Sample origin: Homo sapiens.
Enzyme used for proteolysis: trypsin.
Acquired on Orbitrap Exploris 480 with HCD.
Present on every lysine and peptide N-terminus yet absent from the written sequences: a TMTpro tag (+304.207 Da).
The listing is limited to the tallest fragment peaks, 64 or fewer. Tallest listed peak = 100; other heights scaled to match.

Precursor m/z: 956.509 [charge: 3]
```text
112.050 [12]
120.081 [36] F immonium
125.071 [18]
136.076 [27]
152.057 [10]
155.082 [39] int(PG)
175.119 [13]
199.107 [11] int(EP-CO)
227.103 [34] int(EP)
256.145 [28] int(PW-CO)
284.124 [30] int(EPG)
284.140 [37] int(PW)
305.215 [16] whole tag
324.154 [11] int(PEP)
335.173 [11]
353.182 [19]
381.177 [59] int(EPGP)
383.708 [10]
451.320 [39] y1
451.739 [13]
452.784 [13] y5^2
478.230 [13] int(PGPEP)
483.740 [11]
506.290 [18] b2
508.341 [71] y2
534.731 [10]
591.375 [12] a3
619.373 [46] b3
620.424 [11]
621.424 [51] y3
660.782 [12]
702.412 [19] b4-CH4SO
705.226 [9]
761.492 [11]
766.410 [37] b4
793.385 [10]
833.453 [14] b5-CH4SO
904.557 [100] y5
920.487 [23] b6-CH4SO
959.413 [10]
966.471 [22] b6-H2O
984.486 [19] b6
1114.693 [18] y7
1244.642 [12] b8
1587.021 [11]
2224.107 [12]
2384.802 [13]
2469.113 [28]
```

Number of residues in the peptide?
Number of residues: 20.

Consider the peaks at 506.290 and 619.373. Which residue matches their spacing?
That is a gap of 113.083, so it matches leucine or isoleucine (L/I) (residue mass 113.084).

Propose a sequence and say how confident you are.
{"SNLM[Oxidation]MSLFEPGPEPLPWLGK": "99%"}

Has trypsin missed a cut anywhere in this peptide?
No site was missed.

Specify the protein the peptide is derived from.
Integrator complex subunit 14 (INTS14, Q96SY0), residues 346 to 365.